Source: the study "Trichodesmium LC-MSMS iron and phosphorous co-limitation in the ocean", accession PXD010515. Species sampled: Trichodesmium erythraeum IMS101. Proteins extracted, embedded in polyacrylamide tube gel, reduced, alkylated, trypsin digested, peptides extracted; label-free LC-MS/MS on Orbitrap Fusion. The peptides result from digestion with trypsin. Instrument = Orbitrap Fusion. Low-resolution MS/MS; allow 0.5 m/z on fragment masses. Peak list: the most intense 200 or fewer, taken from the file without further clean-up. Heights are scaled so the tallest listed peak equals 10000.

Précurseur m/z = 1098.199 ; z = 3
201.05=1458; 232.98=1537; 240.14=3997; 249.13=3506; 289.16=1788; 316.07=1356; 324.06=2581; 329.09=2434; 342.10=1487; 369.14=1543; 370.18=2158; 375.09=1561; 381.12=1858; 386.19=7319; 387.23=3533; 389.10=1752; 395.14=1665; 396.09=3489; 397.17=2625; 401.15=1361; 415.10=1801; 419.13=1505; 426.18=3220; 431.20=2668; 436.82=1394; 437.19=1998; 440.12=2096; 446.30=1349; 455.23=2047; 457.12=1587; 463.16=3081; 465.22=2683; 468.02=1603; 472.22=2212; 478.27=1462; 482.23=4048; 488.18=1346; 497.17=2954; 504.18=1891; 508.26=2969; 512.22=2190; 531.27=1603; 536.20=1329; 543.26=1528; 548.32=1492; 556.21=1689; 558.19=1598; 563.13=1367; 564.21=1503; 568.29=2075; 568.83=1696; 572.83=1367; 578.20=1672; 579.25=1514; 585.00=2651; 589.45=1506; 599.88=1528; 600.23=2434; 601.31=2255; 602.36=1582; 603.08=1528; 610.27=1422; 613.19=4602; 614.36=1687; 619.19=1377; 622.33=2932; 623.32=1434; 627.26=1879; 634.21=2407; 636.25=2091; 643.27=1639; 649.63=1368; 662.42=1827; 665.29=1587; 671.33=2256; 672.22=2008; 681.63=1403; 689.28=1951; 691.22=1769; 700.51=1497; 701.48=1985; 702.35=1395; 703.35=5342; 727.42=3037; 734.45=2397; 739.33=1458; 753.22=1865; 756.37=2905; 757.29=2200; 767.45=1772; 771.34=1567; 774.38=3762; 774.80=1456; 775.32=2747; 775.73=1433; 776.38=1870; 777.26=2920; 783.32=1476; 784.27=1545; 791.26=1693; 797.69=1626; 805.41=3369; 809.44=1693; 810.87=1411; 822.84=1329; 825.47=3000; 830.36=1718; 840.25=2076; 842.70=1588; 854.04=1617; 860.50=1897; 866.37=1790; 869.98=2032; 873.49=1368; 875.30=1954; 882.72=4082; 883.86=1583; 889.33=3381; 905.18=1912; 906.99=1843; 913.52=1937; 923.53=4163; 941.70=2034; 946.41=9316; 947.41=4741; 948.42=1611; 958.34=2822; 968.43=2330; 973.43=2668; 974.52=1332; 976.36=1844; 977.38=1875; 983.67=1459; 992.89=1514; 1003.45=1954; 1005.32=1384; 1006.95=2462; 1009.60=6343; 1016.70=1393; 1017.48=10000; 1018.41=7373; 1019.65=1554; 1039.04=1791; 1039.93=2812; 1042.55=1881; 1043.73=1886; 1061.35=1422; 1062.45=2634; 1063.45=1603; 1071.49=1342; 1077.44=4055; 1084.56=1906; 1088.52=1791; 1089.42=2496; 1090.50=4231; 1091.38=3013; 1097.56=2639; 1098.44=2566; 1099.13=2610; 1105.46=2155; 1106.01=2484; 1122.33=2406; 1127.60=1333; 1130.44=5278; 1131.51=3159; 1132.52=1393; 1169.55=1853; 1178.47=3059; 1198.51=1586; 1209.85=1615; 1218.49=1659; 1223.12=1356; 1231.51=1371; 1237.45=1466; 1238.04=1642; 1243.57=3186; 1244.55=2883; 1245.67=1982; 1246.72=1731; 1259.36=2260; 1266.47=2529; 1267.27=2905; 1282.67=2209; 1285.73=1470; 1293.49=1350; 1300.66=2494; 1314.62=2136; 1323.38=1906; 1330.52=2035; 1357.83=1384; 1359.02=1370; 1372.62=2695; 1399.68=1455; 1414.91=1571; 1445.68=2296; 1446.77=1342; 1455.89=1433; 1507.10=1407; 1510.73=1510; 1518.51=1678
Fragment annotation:
289.16 → y3
386.19 → y4
1169.55 → y11
1282.67 → y12
703.35 → y20+++
1259.36 → y24++
401.15 → b3
613.19 → b5
889.33 → b7
976.36 → b8
1089.42 → b9
1399.68 → b13
774.38 → b14++
941.70 → b17++
1062.45 → b19++
1106.01 → b20++
614.36 → b5 isotope
Plausible peptides: {"DREPDYLSIPAAAFTHPEISYVGM[Oxidation]TEPAAK": 0.90}
Modified residues: oxidation on M24 | Share of listed intensity explained: 11% | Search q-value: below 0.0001 | Protein's organism: Trichodesmium erythraeum | Residues whose order the peaks leave open: D1-E3, P4-D5, T15-P17, Y21-E26, A28-K30